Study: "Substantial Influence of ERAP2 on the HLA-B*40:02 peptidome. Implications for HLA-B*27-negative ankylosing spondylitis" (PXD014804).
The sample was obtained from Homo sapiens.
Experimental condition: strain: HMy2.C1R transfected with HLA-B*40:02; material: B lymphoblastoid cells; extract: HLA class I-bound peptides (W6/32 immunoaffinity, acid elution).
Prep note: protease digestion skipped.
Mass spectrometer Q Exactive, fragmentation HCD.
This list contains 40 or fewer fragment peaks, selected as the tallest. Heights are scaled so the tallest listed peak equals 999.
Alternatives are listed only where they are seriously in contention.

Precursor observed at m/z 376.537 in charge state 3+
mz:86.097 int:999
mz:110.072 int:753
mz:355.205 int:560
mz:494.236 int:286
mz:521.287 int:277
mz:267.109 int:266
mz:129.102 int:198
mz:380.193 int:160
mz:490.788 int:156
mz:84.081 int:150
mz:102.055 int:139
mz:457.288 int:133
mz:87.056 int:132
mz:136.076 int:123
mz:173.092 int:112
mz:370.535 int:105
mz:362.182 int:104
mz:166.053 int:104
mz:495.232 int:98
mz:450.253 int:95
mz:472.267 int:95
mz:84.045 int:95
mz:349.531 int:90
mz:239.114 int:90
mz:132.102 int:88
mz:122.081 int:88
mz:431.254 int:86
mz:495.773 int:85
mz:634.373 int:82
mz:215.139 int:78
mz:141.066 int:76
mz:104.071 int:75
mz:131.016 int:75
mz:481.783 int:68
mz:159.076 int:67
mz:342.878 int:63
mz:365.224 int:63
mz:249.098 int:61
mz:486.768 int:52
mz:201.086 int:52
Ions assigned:
y1: 166.053
y3: 450.253
y4: 521.287
y5: 634.373
y7^2+: 431.254
y8^2+: 495.773
b2: 267.109
b3: 380.193
b4: 494.236
b8^2+: 481.783
y4-CH4SO: 457.288
y8-H2O^2+: 486.768
b2-H2O: 249.098
b3-H2O: 362.182
a2: 239.114
prec-CH4SO^3+: 355.205
prec-H2O^3+: 370.535
immonium E-H2O: 84.045
immonium K-NH3: 84.081
immonium L/I: 86.097
immonium N: 87.056
immonium E: 102.055
immonium H: 110.072
Proposed sequence: HELNLARKM[Oxidation] (confident)
Formula: C47H82N16O14S | Theoretical neutral mass: 1126.5917 Da | Explained intensity: 75% | Cleavages seen: 7 of 8 | From protein: NADH dehydrogenase [ubiquinone] 1 alpha subcomplex subunit 5 (NDUFA5, Q16718) | Protein's organism: Homo sapiens | Order not fixed by the main ion series: R7-K8